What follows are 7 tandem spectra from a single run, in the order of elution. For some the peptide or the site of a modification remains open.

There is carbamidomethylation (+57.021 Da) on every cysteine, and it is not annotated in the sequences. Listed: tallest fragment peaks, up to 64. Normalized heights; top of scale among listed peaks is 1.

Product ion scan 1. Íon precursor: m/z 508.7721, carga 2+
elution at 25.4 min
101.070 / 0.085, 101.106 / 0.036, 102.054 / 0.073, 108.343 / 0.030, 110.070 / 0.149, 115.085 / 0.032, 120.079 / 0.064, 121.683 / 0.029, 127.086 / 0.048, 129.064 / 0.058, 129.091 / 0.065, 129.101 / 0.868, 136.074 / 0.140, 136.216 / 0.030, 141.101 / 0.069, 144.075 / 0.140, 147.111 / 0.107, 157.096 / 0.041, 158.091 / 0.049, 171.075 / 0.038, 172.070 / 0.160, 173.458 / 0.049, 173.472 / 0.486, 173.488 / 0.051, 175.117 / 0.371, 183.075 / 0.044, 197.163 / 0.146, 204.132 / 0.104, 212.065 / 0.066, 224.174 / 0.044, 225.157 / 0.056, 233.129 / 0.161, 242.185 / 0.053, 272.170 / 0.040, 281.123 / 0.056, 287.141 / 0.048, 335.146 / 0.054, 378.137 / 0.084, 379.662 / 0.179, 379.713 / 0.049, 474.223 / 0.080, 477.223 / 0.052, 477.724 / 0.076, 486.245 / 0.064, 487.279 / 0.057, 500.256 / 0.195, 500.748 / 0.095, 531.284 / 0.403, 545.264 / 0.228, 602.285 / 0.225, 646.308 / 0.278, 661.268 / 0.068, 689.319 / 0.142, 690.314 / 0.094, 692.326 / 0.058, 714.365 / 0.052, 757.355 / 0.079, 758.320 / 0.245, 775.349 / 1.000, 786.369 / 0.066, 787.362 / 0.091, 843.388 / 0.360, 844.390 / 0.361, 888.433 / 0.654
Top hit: KLEDGGLER 95%
Molecular formula: C42H73N13O16 | Monoisotopic mass: 1015.5298 Da | Neutral mass: 1015.530 Da | Stretches of unproven order: G5-E8
Fragment annotation:
a1+	101.106
Imm-E	102.054
y1-NH3+	158.091
y1+	175.117
b2-H2O+	224.174
b2-NH3+	225.157
b2+	242.185
y7-NH3++	379.662
prec-NH3++	500.256
y5+	531.284
y6+	646.308
y7-NH3+	758.320
y7+	775.349
y8+	888.433

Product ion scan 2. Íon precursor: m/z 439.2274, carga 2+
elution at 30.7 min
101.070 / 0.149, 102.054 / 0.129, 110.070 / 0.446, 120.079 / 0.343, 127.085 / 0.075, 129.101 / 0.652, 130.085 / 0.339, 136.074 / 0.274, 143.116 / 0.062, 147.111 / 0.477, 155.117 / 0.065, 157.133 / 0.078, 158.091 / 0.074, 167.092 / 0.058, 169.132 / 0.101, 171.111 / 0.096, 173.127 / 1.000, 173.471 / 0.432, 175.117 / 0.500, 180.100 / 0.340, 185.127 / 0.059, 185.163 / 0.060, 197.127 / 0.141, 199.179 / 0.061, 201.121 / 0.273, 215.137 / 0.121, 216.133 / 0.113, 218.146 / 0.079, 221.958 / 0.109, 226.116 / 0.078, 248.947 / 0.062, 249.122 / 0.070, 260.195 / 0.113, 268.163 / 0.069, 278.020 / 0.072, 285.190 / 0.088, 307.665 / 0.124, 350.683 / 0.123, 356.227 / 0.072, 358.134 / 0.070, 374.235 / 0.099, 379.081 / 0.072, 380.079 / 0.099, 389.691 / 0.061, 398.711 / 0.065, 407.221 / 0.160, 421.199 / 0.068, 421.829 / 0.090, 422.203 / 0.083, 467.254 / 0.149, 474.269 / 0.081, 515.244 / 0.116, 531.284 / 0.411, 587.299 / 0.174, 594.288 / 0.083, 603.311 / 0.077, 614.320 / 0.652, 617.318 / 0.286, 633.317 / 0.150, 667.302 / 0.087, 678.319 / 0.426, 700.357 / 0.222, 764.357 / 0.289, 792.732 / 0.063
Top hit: unknown
Neutral mass: 876.440 Da

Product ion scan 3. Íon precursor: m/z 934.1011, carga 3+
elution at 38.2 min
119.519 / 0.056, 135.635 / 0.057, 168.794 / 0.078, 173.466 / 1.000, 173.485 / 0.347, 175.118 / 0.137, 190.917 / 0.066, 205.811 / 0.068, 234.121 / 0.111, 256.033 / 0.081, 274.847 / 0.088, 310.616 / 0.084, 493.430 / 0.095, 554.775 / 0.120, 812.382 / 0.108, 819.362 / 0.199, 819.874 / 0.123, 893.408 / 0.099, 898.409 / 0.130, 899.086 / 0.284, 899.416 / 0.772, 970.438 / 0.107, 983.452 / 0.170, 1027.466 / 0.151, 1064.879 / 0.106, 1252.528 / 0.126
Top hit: unknown
Neutral mass: 2799.281 Da

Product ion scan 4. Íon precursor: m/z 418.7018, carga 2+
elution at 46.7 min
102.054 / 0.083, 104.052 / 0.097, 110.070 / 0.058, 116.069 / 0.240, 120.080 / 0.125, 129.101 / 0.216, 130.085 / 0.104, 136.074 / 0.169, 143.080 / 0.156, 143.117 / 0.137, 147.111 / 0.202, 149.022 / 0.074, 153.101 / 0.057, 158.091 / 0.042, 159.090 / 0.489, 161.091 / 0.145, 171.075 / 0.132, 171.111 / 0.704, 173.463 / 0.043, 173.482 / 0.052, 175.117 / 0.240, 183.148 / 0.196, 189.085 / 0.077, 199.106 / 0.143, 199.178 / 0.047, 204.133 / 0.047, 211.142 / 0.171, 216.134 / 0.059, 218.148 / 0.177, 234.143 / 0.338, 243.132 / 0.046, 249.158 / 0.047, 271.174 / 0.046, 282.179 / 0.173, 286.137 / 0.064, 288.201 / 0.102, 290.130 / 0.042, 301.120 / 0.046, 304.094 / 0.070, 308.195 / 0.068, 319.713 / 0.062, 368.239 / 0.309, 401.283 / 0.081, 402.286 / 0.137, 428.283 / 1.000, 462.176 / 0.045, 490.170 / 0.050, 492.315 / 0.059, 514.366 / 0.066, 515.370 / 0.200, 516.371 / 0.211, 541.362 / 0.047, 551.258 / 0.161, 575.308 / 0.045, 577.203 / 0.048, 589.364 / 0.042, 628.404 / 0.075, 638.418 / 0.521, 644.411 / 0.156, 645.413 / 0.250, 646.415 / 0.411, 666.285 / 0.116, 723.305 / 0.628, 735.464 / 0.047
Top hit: LGDMWSK 80%
Neutral mass: 835.389 Da
Fragment annotation:
Imm-M	104.052
y1-H2O+	129.101
y1-NH3+	130.085
a2+	143.117
y1+	147.111
b2-H2O+	153.101
Imm-W	159.090
b2+	171.111
y2-H2O+	216.134
y2+	234.143
b3+	286.137
int(GDM)	304.094
int(GDMW)	490.170
y4+	551.258
y5+	666.285
y6+	723.305

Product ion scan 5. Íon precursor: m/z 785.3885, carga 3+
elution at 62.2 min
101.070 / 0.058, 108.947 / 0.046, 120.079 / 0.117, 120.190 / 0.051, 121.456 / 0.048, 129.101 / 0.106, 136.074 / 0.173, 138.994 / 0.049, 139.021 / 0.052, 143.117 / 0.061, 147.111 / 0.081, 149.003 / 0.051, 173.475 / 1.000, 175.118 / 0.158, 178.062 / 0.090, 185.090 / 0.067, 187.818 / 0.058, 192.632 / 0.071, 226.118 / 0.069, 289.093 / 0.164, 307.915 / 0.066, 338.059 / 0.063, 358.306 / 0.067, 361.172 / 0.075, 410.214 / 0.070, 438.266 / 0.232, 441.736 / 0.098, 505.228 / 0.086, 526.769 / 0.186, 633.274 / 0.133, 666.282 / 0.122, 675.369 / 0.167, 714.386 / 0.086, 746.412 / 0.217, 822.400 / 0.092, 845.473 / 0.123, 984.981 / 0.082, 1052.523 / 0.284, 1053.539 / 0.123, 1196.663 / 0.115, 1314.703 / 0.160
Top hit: CQVAMANHQPQMLVAGATSIAR 90%
Molecular formula: C97H164N32O30S3 | Monoisotopic mass: 2353.1453 Da | Neutral mass: 2353.144 Da | Stretches of unproven order: C1-Q2, V3-Q9, P10-Q11, M12-L13, G16-A21
Fragment annotation:
Imm-Q	101.070
y1+	175.118
b2+	289.093
b11++	633.274
y7+	675.369
y8+	746.412
y9+	845.473
y13+	1314.703

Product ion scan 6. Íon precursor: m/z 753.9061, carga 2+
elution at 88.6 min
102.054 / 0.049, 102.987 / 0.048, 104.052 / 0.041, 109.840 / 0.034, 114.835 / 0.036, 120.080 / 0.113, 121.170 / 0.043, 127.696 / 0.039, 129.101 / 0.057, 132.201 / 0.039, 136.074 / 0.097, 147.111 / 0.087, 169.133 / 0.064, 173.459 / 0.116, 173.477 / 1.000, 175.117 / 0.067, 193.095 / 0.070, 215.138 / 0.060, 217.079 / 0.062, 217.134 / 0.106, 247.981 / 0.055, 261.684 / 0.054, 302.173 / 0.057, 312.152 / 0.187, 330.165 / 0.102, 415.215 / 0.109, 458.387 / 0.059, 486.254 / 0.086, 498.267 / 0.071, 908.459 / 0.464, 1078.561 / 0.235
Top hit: DTLVGIPTYVLCR 85%
Molecular formula: C67H111N17O20S | Monoisotopic mass: 1505.7912 Da | Neutral mass: 1505.798 Da | Stretches of unproven order: D1-T2, P7-C12
Fragment annotation:
Imm-Y	136.074
y1+	175.117
b2+	217.079
a3+	302.173
b3-H2O+	312.152
b3+	330.165
b5+	486.254
y7+	908.459
y9+	1078.561

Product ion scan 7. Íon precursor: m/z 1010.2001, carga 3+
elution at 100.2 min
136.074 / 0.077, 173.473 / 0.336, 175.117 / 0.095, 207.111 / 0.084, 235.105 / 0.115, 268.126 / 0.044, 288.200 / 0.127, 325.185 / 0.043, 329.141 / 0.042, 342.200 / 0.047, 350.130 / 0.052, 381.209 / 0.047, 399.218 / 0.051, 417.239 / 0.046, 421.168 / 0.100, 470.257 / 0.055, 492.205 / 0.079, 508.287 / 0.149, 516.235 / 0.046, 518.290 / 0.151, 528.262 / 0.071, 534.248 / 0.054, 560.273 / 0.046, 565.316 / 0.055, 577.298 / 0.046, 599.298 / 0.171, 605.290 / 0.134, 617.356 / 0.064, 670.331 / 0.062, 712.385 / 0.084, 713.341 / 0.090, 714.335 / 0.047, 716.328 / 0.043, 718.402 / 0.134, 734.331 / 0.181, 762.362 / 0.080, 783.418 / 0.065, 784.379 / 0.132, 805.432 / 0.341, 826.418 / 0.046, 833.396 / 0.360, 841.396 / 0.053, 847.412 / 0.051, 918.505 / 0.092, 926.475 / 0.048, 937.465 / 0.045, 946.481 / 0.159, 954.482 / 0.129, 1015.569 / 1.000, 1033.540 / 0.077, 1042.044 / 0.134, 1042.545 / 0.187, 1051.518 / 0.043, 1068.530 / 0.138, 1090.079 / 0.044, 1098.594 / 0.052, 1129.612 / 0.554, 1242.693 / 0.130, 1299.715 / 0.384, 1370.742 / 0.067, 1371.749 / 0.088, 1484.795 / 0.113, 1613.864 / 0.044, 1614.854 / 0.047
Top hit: unassigned
Neutral mass: 3027.578 Da

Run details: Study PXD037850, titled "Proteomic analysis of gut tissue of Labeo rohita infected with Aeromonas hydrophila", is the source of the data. Material from Labeo rohita was analysed. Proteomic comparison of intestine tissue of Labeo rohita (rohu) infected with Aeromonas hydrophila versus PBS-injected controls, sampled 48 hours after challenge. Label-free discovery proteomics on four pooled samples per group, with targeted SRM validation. Sample details: material: intestine tissue; treatment: vehicle (PBS injection); time: 48 hours post infection. The digestion used trypsin. The fragmentation method was HCD, and the measurements were made on Orbitrap Fusion.